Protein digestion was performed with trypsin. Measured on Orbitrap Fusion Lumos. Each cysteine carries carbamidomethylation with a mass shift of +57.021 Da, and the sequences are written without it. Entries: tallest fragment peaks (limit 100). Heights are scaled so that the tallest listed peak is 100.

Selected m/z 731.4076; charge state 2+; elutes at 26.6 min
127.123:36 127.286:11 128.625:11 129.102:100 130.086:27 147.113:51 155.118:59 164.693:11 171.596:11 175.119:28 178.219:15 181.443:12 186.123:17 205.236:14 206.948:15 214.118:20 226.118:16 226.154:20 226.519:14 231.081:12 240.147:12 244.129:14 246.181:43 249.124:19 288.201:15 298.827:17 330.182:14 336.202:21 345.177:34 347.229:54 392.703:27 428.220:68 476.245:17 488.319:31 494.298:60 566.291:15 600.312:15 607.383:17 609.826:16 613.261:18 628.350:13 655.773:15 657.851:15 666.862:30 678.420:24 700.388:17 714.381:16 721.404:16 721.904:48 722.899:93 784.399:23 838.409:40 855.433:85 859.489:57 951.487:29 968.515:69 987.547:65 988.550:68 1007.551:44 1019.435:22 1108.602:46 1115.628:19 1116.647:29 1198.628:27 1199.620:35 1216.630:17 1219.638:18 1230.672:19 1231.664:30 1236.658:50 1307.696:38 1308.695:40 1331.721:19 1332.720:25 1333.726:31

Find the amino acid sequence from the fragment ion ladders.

For precursor m/z 731.4076 and charge 2+: neutral mass 1460.801 Da.

y ladder (C-terminus first), start = water + proton (19.018):
y1 147.113: +128.095 = K
y2 246.181: +99.068 = V
y3 347.229: +101.048 = T
y4 494.298: +147.069 = F
y5 607.383: +113.085 = L/I
y6 678.420: +71.037 = A
y? 1007.551: +329.131 = a stretch that the mass alone does not identify
y? 1108.602: +101.051 = T
y? 1236.658: +128.056 = Q
y? 1307.696: +71.038 = A
Delta (MH+ - last y): 154.11 = K with the terminal +26.02

b series, N-terminal residue first, counted from a proton (1.007):
b1 155.118: +154.111 = K with the terminal +26.02
b2 226.154: +71.036 = A
b? 784.399: +558.245 = a stretch that the mass alone does not identify
b? 855.433: +71.034 = A
b? 968.515: +113.082 = L/I
b? 1216.630: +248.115 = possibly F + T
MH+ less water exceeds the last b ion by 227.17, corresponding to possibly K + V

Reading, N- to C-terminus: (+26)-KAQT[329.131]ALFTVK (unresolved stretches are given as masses). L = Leu or Ile.

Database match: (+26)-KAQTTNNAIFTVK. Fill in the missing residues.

329.131: TNN, 329.134 by calculation
Its calculated mass is 1460.799 Da, and the precursor gives 1460.801.

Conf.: 0.90
Peaks accounted for: y(1)-H2O = 129.102, parent-NH3++ = 722.899, b(8) = 855.433, b(9) = 968.515, b(8)++ = 428.220, y(4) = 494.298, b(1) = 155.118, y(3) = 347.229, y(1) = 147.113, y(11) = 1236.658, y(10) = 1108.602, y(9) = 1007.551, y(2) = 246.181, y(12) isotope = 1308.695, b(8)-NH3 = 838.409, y(12) = 1307.696, a(1) = 127.123, b(9)-NH3 = 951.487, b(7)++ = 392.703, b(11)-H2O = 1198.628, y(1)-NH3 = 130.086, y(6) = 678.420, b(7) = 784.399, b(3)-H2O = 336.202, b(2) = 226.154, int. FT = 249.124, y(11)-NH3 = 1219.638, b(11) = 1216.630, y(5) = 607.383, b(9)-NH3++ = 476.245, y(11)-H2O++ = 609.826, b(11)-NH3++ = 600.312